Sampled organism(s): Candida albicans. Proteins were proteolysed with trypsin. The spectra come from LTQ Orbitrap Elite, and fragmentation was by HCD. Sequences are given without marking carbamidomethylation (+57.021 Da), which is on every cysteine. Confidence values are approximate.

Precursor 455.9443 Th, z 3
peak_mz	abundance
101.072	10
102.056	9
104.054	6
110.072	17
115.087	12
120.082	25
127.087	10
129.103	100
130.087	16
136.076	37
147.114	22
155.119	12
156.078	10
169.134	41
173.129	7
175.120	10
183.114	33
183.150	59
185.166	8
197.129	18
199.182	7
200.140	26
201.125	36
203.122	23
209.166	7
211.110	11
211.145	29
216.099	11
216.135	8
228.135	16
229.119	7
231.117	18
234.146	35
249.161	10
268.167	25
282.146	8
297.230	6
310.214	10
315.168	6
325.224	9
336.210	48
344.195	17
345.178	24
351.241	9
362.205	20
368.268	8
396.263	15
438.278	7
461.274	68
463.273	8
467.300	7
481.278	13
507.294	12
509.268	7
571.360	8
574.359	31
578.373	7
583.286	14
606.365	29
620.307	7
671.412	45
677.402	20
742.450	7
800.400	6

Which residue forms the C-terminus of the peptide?
K (lysine).

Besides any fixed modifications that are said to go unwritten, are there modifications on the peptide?
No, none.

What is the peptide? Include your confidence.
EVAKPVAPIVQSK, very strong

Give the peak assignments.
  147.114 y1 +K
  234.146 y2 +S
  362.205 y3 +Q
  461.274 y4 +V
  574.359 y5 +I
  671.412 y6 +P
  336.210 y6^2
  742.450 y7 +A
  229.119 b2 +EV
  129.103 y1-H2O
  130.087 y1-NH3
  216.135 y2-H2O
  344.195 y3-H2O
  345.178 y3-NH3
  211.110 b2-H2O
  282.146 b3-H2O
  507.294 b5-H2O
  606.365 b6-H2O
  677.402 b7-H2O
  102.056 a1
  201.125 a2
  268.167 int PVA
  310.214 int PIV
  315.168 int VQS
  325.224 int KPV
  396.263 int VAKP
  101.072 immonium Q

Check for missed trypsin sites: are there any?
Zero.

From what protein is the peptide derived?
ATP synthase subunit K, mitochondrial (CAALFM_C203210WA, A0A1D8PGV8), residues 43 to 55.

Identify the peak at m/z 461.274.
The peak at m/z 461.274 is assigned to y4, which represents the last 4 residues (VQSK), charge 1+.